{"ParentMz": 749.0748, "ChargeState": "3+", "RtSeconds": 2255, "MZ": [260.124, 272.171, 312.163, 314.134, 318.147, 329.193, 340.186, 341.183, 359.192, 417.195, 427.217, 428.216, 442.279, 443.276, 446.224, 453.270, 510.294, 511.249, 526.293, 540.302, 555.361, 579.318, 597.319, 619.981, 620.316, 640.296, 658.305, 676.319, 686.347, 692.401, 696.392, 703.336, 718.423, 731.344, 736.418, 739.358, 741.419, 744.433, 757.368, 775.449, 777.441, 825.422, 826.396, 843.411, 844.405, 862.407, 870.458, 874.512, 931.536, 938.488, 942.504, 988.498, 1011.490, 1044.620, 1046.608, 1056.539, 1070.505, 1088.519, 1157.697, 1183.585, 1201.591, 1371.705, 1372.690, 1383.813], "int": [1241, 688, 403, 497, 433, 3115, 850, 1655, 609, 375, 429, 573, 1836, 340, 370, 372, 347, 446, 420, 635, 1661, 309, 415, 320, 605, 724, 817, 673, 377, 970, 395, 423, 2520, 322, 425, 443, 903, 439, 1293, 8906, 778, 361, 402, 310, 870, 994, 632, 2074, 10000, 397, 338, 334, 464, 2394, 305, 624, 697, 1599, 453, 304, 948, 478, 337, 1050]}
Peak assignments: {"y2+ +PR": 272.17, "y3+ +G": 329.19, "y4+ +I": 442.28, "y5+ +I": 555.36, "y6+ +Y": 718.42, "y7+ +G": 775.45, "y8+ +V": 874.51, "y9+ +G": 931.54, "y10+ +L": 1044.62, "y11+ +L": 1157.70, "y13+ +PE": 1383.81, "y13++": 692.40, "b3+ +SAT": 260.12, "b4+ +V": 359.19, "b5+ +S": 446.22, "b7+ +TE": 676.32, "b9+ +VS": 862.41, "b11+ +PE": 1088.52, "b12+ +L": 1201.59, "b14+ +LG": 1371.71, "y3-NH3+": 312.16, "b4-H2O+": 341.18, "b5-H2O+": 428.22, "b7-H2O+": 658.31, "b8-H2O+": 757.37, "b9-H2O+": 844.41, "b11-H2O+": 1070.51, "b12-H2O+": 1183.59, "int(SPE)": 314.13, "int(PEL)": 340.19, "int(VSTE)": 417.20, "int(SPEL)": 427.22, "int(PELL)": 453.27, "int(PELLG)": 510.29}
First choice: SATVSTEVSPELLGVGYIIGPR - firm, 99%
PTMs: none
Formula: C100H165N25O33
Calculated mass: 2244.2002 Da
Mass error: +1.1 ppm
Intensity explained: 79%
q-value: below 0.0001
Protein match: Oligopeptide transporter, OPT family (MXAN_3356, Q1D720)
Position in protein: 216-237

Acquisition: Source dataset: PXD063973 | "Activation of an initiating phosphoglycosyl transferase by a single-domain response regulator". The sample was sourced from Myxococcus xanthus DK 1622. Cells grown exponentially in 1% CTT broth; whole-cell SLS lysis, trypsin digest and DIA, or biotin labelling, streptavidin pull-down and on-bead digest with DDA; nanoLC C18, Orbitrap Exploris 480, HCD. Proteins were subjected to digestion with trypsin. Instrument used: Orbitrap Exploris 480. Fragmentation used: HCD.